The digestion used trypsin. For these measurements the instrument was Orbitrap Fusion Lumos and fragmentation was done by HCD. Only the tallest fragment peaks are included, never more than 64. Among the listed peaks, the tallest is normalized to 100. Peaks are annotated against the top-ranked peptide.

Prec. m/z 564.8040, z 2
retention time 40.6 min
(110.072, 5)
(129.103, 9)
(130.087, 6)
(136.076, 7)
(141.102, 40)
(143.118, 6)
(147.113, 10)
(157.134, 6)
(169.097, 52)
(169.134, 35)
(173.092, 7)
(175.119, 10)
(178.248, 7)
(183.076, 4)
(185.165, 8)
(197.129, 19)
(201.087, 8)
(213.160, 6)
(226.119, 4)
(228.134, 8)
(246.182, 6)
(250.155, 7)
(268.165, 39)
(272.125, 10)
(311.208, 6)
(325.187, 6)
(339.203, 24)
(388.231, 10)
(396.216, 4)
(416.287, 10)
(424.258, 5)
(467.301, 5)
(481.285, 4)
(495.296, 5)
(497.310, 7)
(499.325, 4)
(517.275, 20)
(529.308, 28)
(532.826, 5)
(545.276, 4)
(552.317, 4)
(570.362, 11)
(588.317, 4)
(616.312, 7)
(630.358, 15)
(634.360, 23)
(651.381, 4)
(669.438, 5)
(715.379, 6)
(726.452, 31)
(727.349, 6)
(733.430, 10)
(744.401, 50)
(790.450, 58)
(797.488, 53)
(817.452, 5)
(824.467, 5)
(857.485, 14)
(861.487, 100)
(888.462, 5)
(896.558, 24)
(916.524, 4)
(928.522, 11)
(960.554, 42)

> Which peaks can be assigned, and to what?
{"y(1)": 175.119, "y(4)": 388.231, "y(5)": 517.275, "y(6)": 630.358, "y(7)": 744.401, "y(8)": 857.485, "y(9)": 928.522, "b(2)": 201.087, "b(3)": 272.125, "b(2)-H2O": 183.076, "a(2)": 173.092}

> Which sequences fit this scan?
EAAINLEAAAR 0.99
Likely also present: APVAGVAM(ox)GLVK (2+, m/z 564.83): y(1) 147.113, b(2) 169.097, y(2) 246.182, b(3) 268.165, b(4) 339.203, y(4) 416.287, b(6) 495.296, y(6) 634.360, y(7) 733.430, y(8) 790.450, y(9) 861.487, y(10) 960.554